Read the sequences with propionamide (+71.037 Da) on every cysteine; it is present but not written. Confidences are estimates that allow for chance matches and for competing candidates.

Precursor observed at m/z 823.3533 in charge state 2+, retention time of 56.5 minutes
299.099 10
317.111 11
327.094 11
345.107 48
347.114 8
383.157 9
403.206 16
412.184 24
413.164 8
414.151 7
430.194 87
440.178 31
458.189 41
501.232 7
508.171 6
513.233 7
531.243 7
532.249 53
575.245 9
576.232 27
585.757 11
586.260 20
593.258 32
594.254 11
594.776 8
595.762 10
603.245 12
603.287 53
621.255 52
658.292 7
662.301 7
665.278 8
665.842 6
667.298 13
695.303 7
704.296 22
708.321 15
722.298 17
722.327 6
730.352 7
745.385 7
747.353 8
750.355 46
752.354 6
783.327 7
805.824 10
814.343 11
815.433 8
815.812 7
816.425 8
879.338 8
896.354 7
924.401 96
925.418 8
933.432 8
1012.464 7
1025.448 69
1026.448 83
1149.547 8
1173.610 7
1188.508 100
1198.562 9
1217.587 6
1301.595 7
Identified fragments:
- 317.11: a4
- 327.09: b4-H2O
- 345.11: b4
- 403.21: y3
- 430.19: a5
- 440.18: b5-H2O
- 458.19: b5
- 513.23: y8++
- 532.25: y4
- 585.76: y9-H2O++
- 586.26: y5-NH3
- 593.26: a6
- 603.25: b6-H2O
- 603.29: y5
- 621.26: b6
- 704.30: b7-H2O
- 708.32: y12++
- 722.30: b7
- 750.36: y6
- 814.34: p-H2O++
- 896.35: b8
- 924.40: y7
- 1025.45: y8
- 1026.45: y8 13C
- 1188.51: y9
- 1301.60: y10
Proposed peptide: N[Deamidated]DGGIYTCFAENNR
Estimated confidence: 99%
Theoretical neutral mass: 1644.6838 Da
Matched intensity: 74%
Cleavages seen: 9 of 13
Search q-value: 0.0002
Protein's organism: Homo sapiens
Residues whose order the peaks leave open: N1-D2, N12-R14

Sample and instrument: Species of origin: Homo sapiens. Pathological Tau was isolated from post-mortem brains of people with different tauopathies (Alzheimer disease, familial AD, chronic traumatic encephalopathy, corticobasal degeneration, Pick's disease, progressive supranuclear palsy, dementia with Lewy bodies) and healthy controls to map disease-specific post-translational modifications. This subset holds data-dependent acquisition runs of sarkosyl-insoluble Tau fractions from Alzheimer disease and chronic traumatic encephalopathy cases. Proteolysis was carried out with trypsin. Instrument = timsTOF Pro.